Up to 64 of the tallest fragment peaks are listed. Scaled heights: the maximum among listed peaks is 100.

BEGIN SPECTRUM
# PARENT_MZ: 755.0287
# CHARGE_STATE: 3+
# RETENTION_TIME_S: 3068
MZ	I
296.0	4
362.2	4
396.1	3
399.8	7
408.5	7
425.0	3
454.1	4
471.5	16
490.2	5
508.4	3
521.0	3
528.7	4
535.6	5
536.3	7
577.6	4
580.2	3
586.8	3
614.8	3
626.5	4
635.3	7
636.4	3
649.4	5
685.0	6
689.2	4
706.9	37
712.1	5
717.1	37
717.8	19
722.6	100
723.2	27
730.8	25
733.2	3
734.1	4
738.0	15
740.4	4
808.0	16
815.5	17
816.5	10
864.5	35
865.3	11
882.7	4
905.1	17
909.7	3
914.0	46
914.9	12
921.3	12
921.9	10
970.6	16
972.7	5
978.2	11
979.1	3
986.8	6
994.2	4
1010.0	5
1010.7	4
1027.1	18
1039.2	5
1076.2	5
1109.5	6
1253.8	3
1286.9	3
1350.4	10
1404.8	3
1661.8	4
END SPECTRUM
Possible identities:
1. LPLIVIDDDDDGS(+79.97)PDLKNTK [confident, 98%]
PTMs: phosphorylation on S13; Molecular formula: C94H156N23O39P; Calculated monoisotopic mass: 2262.0668 Da; Error: -1.1 ppm; Explained intensity: 51%; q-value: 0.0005; From protein: Germ cell nuclear acidic protein (Gcna, A0A1D9BZF0); Protein positions: 106-125; Organism: Mus musculus
Assigned peaks: y3 362.2 | y4 490.2 | y7 815.5 | y11^2+ 635.3 | y14^2+ 808.0 | y15^2+ 864.5 | y16^2+ 914.0 | y17^2+ 970.6 | y18^2+ 1027.1 | b5 536.3 | b6 649.4 | b10 1109.5 | y9-H3PO4^2+ 471.5 | y10-H3PO4^2+ 528.7 | y16-H2O^2+ 905.1 | y17-H3PO4^2+ 921.3 | y18-H3PO4^2+ 978.2 | b19-H3PO4^2+ 1010.0 | precursor-H3PO4^3+ 722.6 | y7 isotope 816.5

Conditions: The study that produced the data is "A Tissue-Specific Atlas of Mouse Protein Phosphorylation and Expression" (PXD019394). Biological source: Mus musculus. Conditions of this sample: run type: fraction series; material: testis; extract: phosphopeptides, SCX-IMAC enrichment; fraction: 8. Proteolysis was carried out with trypsin. Tandem mass spectra were obtained on LTQ Orbitrap by means of CID fragmentation. Fragment masses are of low resolution, good to about 0.5 m/z.